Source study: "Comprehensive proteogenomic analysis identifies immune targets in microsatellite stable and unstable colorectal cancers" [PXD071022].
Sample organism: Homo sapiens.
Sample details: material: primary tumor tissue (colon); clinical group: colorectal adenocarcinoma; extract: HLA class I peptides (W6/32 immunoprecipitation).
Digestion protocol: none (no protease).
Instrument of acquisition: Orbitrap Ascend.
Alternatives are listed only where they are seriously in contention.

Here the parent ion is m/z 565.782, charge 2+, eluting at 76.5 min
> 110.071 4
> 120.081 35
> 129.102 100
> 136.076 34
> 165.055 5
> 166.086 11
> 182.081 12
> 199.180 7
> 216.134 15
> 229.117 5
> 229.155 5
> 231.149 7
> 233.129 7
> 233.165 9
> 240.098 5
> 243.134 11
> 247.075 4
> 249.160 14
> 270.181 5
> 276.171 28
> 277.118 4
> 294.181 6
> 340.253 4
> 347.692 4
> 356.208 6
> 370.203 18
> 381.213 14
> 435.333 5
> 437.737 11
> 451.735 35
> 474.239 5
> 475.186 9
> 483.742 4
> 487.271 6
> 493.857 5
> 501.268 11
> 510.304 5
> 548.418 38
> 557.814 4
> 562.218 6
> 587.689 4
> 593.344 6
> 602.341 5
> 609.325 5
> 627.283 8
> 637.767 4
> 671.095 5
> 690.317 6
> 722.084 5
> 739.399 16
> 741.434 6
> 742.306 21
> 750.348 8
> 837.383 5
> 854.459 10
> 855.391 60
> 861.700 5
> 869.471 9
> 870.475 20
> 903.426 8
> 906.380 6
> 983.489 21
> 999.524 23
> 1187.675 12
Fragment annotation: y1 +F 166.086, y2 +K 294.181, y3 +S 381.213, y5 +MD 627.283, y6 +D 742.306, y7 +I 855.391, y8 +K 983.489, b2 +FK 276.171, b6 750.348, b7 +S 837.383, b8-18(2+) 474.239, int IDMD 475.186, F immonium 120.081
Peptide: FKIDMDSKF
Reliability: 99%
Modifications: none
Calculated mass: 1129.5478 Da
Matched intensity: 29%
Bonds covered: 7 of 8
Source protein: Lysine-specific demethylase RSBN1L (RSBN1L, Q6PCB5)
Organism: Homo sapiens
Neutral mass: 1129.549 Da